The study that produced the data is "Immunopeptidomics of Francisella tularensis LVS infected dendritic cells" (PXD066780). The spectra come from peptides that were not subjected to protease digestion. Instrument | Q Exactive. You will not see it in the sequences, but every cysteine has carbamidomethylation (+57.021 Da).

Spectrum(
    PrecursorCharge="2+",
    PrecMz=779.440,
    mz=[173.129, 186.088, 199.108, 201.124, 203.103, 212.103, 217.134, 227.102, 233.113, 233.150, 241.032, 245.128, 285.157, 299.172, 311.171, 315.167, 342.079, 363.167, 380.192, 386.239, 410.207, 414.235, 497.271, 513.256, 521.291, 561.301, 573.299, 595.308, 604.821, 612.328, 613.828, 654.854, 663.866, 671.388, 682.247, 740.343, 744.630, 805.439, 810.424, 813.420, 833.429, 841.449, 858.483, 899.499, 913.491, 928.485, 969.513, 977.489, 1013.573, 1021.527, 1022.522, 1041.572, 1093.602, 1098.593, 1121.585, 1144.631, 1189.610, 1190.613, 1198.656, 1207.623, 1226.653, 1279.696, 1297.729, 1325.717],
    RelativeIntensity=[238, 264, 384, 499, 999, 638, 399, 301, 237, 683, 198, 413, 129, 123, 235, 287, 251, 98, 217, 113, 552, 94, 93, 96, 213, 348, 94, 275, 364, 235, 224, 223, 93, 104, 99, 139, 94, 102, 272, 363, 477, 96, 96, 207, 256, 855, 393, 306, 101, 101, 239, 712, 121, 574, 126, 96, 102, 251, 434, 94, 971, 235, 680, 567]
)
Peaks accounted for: y2 233.150 | y10 1144.631 | b4 315.167 | b5 414.235 | b7 671.388 | b9 928.485 | b10 1041.572 | b10++ 521.291 | b11 1098.593 | b12 1226.653 | b12++ 613.828 | b13 1325.717 | b6-H2O 497.271 | b12-H2O++ 604.821 | b13-NH3++ 654.854 | a5 386.239 | a10 1013.573 | a12 1198.656 | a13 1297.729 | internal-GQV 285.157 | internal-LGQ 299.172
Suggested sequence: SGLGVTRQELGQVTL (very likely, 90%)
PTMs: none
Molecular formula: C66H116N20O23
Calculated mass: 1556.8522 Da
Bonds covered: 8 of 14
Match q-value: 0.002
Protein: H-2 class II histocompatibility antigen gamma chain (Cd74, P04441)
Location: 265-279
Observed mass: 1556.865 Da
Stretches of unproven order: S1-G4, T6-R7, Q8-E9, T14-L15